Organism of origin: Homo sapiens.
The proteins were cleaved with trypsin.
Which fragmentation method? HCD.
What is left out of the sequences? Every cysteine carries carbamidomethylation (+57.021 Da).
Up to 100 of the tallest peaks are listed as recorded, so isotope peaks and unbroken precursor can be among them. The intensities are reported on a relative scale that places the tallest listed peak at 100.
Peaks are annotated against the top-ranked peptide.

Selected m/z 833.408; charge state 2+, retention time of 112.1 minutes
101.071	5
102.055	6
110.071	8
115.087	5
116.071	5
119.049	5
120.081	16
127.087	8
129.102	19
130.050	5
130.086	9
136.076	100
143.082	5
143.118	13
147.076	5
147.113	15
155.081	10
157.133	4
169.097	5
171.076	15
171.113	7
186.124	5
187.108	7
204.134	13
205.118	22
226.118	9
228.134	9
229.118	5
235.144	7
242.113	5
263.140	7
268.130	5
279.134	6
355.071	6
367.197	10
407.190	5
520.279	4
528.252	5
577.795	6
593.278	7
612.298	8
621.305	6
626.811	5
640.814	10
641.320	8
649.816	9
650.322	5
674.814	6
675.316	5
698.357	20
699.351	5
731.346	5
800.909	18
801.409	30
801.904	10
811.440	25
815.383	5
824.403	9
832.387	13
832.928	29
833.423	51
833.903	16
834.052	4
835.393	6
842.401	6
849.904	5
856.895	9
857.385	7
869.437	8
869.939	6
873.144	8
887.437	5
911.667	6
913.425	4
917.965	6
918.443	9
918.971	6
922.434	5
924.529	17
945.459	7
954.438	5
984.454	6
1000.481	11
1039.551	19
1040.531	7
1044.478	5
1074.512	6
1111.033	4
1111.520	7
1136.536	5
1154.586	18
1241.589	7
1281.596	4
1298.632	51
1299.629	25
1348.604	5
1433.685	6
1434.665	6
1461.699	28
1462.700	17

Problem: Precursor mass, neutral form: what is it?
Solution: 1664.801 Da, which is the difference m/z − 1.00728 multiplied by 2.

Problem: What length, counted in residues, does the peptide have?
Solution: Residues: 16.

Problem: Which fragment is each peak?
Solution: y(2) +VS (205.118), b(2) +GI (171.113), b(7) (698.357), b(8) +I (811.440), b(9) +L (924.529), b(10) +D (1039.551), b(10)(2+) (520.279), b(11) +D (1154.586), b(11)(2+) (577.795), b(12) +S (1241.589), b(12)(2+) (621.305), b(13) +G (1298.632), b(13)(2+) (649.816), b(14) +Y (1461.699), b(14)(2+) (731.346), y(2)-H2O (187.108), y(4)-H2O (407.190), b(12)-H2O(2+) (612.298), b(13)-NH3 (1281.596), b(13)-H2O(2+) (640.814), a(2) (143.118), precursor-H2O(2+) (824.403), int DI (229.118), int YV-CO (235.144), int YV (263.140), imm(Q) (101.071), imm(Y) (136.076), b(13)-H2O(2+) iso1 (641.320), b(13)(2+) iso1 (650.322), b(13) iso1 (1299.629), b(14) iso1 (1462.700)

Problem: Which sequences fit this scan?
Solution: GIAGRQDILDDSGYVS
Reliability: 99%
Also possible: none in contention